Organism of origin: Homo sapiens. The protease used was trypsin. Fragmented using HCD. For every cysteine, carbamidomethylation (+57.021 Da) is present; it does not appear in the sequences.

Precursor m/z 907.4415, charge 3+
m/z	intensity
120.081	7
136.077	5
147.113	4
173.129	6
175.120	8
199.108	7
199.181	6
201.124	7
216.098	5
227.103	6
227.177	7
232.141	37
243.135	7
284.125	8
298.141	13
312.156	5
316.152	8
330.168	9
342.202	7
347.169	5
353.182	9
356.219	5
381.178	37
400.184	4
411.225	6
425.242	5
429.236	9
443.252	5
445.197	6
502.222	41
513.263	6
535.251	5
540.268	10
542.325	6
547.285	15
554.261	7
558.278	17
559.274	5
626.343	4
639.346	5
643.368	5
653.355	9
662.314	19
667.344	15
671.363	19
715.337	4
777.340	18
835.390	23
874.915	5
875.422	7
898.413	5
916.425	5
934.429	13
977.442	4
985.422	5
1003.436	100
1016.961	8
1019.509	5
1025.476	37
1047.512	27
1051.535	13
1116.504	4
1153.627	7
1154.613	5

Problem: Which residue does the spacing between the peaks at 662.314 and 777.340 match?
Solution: Spacing 115.026 -> asparagine (N) with deamidation, residue mass 115.027.

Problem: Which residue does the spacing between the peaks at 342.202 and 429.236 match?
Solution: The match is serine (S): gap 87.034, residue mass 87.032.

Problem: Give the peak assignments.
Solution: 175.120 is y1; 232.141 is y2; 347.169 is y3; 547.285 is y5; 662.314 is y6; 777.340 is y7; 1003.436 is y9; 502.222 is y9^2; 835.390 is y16^2; 1025.476 is y20^2; 227.177 is b2; 342.202 is b3; 429.236 is b4; 542.325 is b5; 671.363 is b6; 1051.535 is b10; 985.422 is y9-H2O; 1016.961 is y20-NH3^2; 411.225 is b4-H2O; 653.355 is b6-H2O; 199.181 is a2; 643.368 is a6; 173.129 is SL-CO internal; 199.108 is EP-CO internal; 201.124 is SL internal; 216.098 is TN internal; 227.103 is EP internal; 243.135 is LE internal; 284.125 is PGE internal; 298.141 is LDS-H2O internal; 312.156 is SLE-H2O internal; 316.152 is LDS internal; 330.168 is SLE internal; 381.178 is EPPG internal; 400.184 is PSTN internal; 445.197 is DSLE internal; 535.251 is PPGEPG internal; 554.261 is PGPSTN internal

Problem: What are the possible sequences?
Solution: LLDSLEPPGEPGPSTNIPEN(+0.98)DTVDGR
Chance of being right: 0.99

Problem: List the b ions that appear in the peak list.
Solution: b2, b3, b4, b5, b6 and b10.